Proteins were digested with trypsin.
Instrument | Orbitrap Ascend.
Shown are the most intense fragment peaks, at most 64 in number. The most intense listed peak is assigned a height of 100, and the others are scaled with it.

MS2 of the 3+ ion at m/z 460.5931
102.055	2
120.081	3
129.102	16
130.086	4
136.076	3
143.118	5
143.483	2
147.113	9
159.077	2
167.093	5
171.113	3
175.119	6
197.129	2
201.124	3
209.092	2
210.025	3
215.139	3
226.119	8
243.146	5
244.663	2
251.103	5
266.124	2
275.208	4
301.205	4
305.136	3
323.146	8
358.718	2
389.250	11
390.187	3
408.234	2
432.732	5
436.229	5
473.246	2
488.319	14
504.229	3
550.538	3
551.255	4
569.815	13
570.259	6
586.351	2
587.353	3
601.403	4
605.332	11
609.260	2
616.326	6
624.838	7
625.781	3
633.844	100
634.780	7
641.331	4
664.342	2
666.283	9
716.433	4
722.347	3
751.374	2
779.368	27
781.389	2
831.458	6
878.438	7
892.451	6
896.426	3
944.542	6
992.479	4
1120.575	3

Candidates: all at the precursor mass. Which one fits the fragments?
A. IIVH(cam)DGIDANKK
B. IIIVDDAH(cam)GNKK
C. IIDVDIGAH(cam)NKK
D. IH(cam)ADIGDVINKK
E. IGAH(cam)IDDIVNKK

E, namely IGAH(cam)IDDIVNKK.

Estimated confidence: 90%
Ions assigned: y11++ = 633.844, b7 = 779.368, y1-H2O = 129.102, y4 = 488.319, y9++ = 569.815, y10++ = 605.332, y3 = 389.250, y1 = 147.113, internal GAH(cam) = 323.146, y11-H2O++ = 624.838, y7 = 831.458, y8 = 944.542, b8 = 892.451, b4 = 436.229, a2 = 143.118, internal NK = 243.146, y5 = 601.403, y5++ = 301.205, y2 = 275.208, y1-NH3 = 130.086, y6 = 716.433, b7++ = 390.187, b2 = 171.113, a7 = 751.374, y4++ = 244.663, y6++ = 358.718, b6 = 664.342, a4 = 408.234, internal AH(cam) = 266.124